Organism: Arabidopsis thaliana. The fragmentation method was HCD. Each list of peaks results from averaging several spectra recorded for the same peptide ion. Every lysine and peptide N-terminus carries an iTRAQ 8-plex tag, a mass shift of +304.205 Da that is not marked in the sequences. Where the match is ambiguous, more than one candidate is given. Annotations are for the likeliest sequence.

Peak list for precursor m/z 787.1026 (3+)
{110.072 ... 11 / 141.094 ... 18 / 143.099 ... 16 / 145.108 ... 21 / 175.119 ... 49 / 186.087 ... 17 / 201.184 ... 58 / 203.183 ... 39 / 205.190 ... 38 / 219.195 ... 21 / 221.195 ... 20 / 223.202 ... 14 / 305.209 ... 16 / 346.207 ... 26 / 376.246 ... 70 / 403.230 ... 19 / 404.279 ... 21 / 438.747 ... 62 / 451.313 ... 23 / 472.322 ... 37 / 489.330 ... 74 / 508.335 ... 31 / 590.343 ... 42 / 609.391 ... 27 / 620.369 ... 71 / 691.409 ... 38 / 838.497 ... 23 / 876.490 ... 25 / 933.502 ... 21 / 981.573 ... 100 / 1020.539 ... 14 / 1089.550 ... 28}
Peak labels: 489.330 b2, 620.369 b3, 376.246 b1, 691.409 b4, 508.335 y2, 1089.550 b9-H2O, 609.391 y3, 876.490 b6, 451.313 y1, 838.497 y6, 933.502 b7, 186.087 int(AN), 305.209 tag ion, 1020.539 b8
Best candidate: AIMANAGSSLMGIGTATGK
Assignment confidence: near certain
Mods: only the fixed ones
Matched intensity: 44%
Cleavages seen: 11 of 18